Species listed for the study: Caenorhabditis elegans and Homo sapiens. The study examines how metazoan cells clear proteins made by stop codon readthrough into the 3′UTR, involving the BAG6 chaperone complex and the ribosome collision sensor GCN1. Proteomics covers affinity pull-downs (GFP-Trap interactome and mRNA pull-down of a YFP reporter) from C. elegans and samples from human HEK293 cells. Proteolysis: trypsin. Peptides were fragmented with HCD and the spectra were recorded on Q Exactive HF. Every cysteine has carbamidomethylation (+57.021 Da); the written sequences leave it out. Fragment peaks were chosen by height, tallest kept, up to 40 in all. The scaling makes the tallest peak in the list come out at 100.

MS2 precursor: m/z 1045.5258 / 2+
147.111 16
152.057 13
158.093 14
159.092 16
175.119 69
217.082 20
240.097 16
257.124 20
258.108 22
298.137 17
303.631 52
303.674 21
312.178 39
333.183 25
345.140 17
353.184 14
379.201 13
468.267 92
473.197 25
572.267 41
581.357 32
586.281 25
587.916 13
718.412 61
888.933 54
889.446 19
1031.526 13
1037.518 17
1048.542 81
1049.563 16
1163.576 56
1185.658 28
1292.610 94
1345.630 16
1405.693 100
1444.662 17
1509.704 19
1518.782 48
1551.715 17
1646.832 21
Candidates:
  VSEQQLLEDCGIHLGVHR: 0.99
Modifications: only the fixed ones; Molecular formula: C88H144N28O29S; Precursor error: -0.2 ppm; Explained intensity: 70%; From protein: NAD(+) hydrolase SARM1 (SARM1, Q6SZW1); Position in protein: 518-535; Neutral mass: 2089.037 Da
Ion assignments:
147.111 16 unknown
152.057 13 unknown
158.093 14 y1-NH3
159.092 16 unknown
175.119 69 y1
217.082 20 int(SE)
240.097 16 int(EQ-H2O)
257.124 20 int(QQ)
258.108 22 int(EQ)
298.137 17 b3-H2O
303.631 52 unknown
303.674 21 unknown
312.178 39 y2
333.183 25 unknown
345.140 17 int(SEQ)
353.184 14 unknown
379.201 13 unknown
468.267 92 y4
473.197 25 int(SEQQ)
572.267 41 b5
581.357 32 y5
586.281 25 unknown
587.916 13 unknown
718.412 61 y6
888.933 54 unknown
889.446 19 unknown
1031.526 13 y9-NH3
1037.518 17 unknown
1048.542 81 y9
1049.563 16 unknown
1163.576 56 y10
1185.658 28 unknown
1292.610 94 y11
1345.630 16 unknown
1405.693 100 y12
1444.662 17 unknown
1509.704 19 b13
1518.782 48 y13
1551.715 17 unknown
1646.832 21 y14